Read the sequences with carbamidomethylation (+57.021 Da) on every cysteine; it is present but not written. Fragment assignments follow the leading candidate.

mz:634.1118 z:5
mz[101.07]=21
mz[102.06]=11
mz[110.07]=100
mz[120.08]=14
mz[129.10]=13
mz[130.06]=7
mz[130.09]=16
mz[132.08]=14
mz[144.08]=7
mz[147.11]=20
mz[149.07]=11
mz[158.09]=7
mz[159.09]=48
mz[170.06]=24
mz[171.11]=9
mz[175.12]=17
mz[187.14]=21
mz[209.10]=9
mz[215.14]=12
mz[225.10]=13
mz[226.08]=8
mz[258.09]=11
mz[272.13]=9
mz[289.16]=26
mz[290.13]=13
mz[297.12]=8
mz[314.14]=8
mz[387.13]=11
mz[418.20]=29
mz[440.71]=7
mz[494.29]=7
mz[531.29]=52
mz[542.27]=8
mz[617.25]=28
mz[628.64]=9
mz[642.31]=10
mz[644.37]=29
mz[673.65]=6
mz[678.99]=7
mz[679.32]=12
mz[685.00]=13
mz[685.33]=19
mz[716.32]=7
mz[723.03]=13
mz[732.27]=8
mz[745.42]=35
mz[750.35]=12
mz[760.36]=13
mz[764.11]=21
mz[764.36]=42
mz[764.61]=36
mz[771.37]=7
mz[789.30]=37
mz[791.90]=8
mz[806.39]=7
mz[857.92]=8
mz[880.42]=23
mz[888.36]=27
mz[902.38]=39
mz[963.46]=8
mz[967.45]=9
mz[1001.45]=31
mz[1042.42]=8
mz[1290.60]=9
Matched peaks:
m/z 147.11: y1
m/z 494.29: y4
m/z 880.42: y7
m/z 440.71: y7(2+)
m/z 967.45: y8
m/z 1290.60: y11
m/z 806.39: y14(2+)
m/z 642.31: y17(3+)
m/z 685.00: y18(3+)
m/z 171.11: b2
m/z 902.38: b8
m/z 1001.45: b9
m/z 129.10: y1-H2O
m/z 130.09: y1-NH3
m/z 314.14: internal-QNA
m/z 387.13: internal-PCE
m/z 101.07: immonium Q
m/z 102.06: immonium E
m/z 110.07: immonium H
m/z 120.08: immonium F
m/z 685.33: y18(3+) iso1
Peptide: IGDERDTDVIQNAQAHISVHSPCEFSLK (probable, 90%)
Modifications: only the fixed ones
Formula: C134H212N40O47S
Precursor error: +2.4 ppm
Share of listed intensity explained: 35%
From protein: Vitellogenin domain-containing protein (Bm14109, A0A4E9FEZ1)
Location: 65-92
Taxon: Brugia malayi
Order taken from the database: I1-G2, D3-D8, N12-Q14, A15-I17, S18-H20, P22-E24, F25-L27

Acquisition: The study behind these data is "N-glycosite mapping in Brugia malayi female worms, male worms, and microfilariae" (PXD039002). Sample species: Brugia malayi. Sample details: material: whole worms; time: adult male; treatment: PNGase F deglycosylation in 18O water; extract: total tryptic peptides (no enrichment). Proteolytic enzyme: trypsin. Instrument used: Q Exactive.